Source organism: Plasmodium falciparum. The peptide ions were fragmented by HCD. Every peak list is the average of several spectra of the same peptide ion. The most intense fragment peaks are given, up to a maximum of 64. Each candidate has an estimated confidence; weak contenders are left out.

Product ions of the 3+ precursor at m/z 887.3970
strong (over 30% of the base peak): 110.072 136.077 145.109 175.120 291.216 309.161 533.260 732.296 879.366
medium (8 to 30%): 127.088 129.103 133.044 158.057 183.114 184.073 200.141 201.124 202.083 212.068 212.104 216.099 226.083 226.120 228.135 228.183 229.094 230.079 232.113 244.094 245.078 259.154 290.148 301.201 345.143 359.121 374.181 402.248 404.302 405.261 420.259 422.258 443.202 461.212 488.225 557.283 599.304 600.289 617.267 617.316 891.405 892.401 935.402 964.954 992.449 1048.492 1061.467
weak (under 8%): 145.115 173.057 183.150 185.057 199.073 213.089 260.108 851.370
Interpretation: (+144.10)-NDNEDFIC(+57.02)VTQDLGYDGNRDR
Match confidence: near certain, 99%
Modifications: an iTRAQ 4-plex tag on the N-terminus and carbamidomethylation on C8
Matched intensity: 64%
Bonds covered: 11 of 20
Explained peaks: 133.044 [imm. C(cam)], 136.077 [imm. Y], 145.109 [intact tag], 173.057 [internal DG], 175.120 [y1], 183.114 [internal VT-H2O], 201.124 [internal VT], 202.083 [internal DN-CO], 216.099 [internal NE-CO], 226.083 [internal NE-H2O], 230.079 [internal DN], 232.113 [internal C(+57.02)V-CO], 244.094 [internal NE], 245.078 [internal ED], 259.154 [b1], 260.108 [internal C(+57.02)V], 290.148 [y2], 309.161 [y5^2], 345.143 [internal TQD], 359.121 [internal DNE], 374.181 [b2], 443.202 [internal DGNR], 488.225 [b3], 533.260 [y9^2], 599.304 [y5-H2O], 600.289 [y5-NH3], 617.267 [b4], 617.316 [y5], 732.296 [b5], 851.370 [a6], 879.366 [b6], 935.402 [y8-NH3], 964.954 [y16^2], 992.449 [b7], 1048.492 [y9-NH3]